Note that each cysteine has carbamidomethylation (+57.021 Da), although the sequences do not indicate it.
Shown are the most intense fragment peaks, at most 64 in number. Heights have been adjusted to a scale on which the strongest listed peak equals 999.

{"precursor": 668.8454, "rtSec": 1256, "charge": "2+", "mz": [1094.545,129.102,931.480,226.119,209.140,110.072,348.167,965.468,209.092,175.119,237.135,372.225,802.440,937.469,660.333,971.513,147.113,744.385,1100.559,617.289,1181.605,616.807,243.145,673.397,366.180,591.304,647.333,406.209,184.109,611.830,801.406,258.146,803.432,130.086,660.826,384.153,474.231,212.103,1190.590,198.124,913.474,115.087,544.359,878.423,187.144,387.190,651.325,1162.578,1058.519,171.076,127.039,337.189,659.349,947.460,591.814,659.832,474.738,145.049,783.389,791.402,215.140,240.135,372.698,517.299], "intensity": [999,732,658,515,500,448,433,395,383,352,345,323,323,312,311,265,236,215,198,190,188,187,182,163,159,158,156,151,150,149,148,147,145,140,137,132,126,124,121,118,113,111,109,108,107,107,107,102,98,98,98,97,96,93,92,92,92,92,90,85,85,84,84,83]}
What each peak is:
175.119	y(1)
544.359	y(4)
673.397	y(5)
802.440	y(6)
931.480	y(7)
1094.545	y(8)
611.830	y(9)(2+)
243.145	b(2)
406.209	b(3)
1162.578	b(9)
913.474	y(7)-18
226.119	b(2)-17
659.832	precursor-18(2+)
660.333	precursor-17(2+)
Candidate peptides:
#1 NKYEEEIQKR, probability 90%
Formula: C57H93N17O20
Calculated monoisotopic mass: 1335.6783 Da
Neutral mass: 1335.676 Da

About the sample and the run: This one is from Sus scrofa domesticus. Proteolytic enzyme: trypsin. Setup: Q Exactive HF, HCD.